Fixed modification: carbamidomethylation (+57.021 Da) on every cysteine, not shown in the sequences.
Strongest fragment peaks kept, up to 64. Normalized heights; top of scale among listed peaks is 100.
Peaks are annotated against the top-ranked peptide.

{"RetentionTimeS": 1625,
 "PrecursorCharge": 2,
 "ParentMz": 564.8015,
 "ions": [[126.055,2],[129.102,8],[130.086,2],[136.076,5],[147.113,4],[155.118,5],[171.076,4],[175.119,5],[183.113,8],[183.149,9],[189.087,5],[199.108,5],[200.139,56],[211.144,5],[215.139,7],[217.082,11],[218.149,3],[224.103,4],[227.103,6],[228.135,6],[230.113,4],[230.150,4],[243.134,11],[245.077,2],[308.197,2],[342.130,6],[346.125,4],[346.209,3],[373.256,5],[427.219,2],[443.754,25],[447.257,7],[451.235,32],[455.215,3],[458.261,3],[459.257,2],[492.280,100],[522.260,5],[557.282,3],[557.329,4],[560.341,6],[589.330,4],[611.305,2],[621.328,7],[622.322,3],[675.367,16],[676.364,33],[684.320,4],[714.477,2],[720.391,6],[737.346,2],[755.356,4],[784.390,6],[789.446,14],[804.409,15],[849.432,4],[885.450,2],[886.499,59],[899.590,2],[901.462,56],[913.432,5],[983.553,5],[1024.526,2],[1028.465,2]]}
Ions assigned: 129.102 [y1-18], 130.086 [y1-17], 147.113 [y1], 200.139 [a2], 218.149 [y2], 228.135 [b2], 342.130 [PED internal], 346.209 [y3], 447.257 [y4], 451.235 [y8^2], 455.215 [LPED internal], 560.341 [y5], 675.367 [y6], 684.320 [PEDITQ internal], 804.409 [y7], 901.462 [y8]
Top candidate: NLPEDITQAK
Assignment confidence: fairly confident, 90%
Mods: none | Precursor mass error: +5.5 ppm | Protein: Uncharacterized protein (Fjoh_2067, A5FI73) | Location: 1072-1081 | Taxon: Flavobacterium johnsoniae | Precursor neutral mass: 1127.588 Da | Order taken from the database: N1-L2
Likely interfering peptide: GSPPISTDVVR, 2+, precursor 564.31. Ions: 175.119 [y1], 373.256 [y3], 589.330 [y5], 676.364 [y6], 755.356 [b8], 789.446 [y7], 886.499 [y8], 983.553 [y9]

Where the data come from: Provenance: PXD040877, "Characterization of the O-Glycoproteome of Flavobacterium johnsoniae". Species of origin: Flavobacterium johnsoniae UW101. Conditions of this sample: strain: UW101; extract: SDS-PAGE gel bands, trypsin digest. Enzymatic digestion was performed using trypsin. The instrument in this experiment was Orbitrap Fusion Lumos.